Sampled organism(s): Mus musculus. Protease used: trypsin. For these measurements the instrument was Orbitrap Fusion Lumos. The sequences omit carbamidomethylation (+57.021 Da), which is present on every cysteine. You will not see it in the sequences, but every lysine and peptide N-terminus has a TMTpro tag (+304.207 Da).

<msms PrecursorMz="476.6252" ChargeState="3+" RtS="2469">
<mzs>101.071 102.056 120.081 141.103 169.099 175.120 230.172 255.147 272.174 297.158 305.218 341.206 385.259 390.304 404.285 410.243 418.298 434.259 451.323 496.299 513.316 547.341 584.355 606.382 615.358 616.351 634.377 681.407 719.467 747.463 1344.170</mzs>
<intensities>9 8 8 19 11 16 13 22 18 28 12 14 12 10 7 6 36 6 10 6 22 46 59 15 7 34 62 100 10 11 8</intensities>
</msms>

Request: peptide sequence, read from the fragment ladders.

The precursor sits at m/z 476.6252 with charge 3+, so the neutral mass is 1426.854 Da.

Starting from water plus a proton (19.018), the y series reads from the C-terminus:
y1 175.120: +156.102 = R
y2 272.174: +97.054 = P
y3 385.259: +113.085 = L/I
y4 513.316: +128.057 = Q
y5 584.355: +71.039 = A
y6 681.407: +97.052 = P
Subtracting the last y ion from MH+: 746.45 = a gap (residues unknown)

b ions read from the N-terminal end; the starting point is a proton (1.007):
b1 418.298: +417.291 = L/I with the terminal +304.21
b2 547.341: +129.043 = E
b3 634.377: +87.036 = S
b4 747.463: +113.086 = L/I

Calculated mass 1426.847 Da; matched peptide LESLPAQLPR. These steps cannot tell L from I.

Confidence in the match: near certain, 99%
Peak identities:
- 681.407: y6
- 634.377: b3
- 584.355: y5
- 547.341: b2
- 418.298: b1
- 297.158: internal-PAQ
- 513.316: y4
- 255.147: y2-NH3
- 141.103: internal-PA-CO
- 272.174: y2
- 175.120: y1
- 606.382: a3
- 341.206: y6++
- 385.259: y3
- 305.218: tag ion
- 169.099: internal-PA
- 747.463: b4
- 390.304: a1
- 719.467: a4
- 101.071: imm. Q
- 102.056: imm. E
- 410.243: internal-LPAQ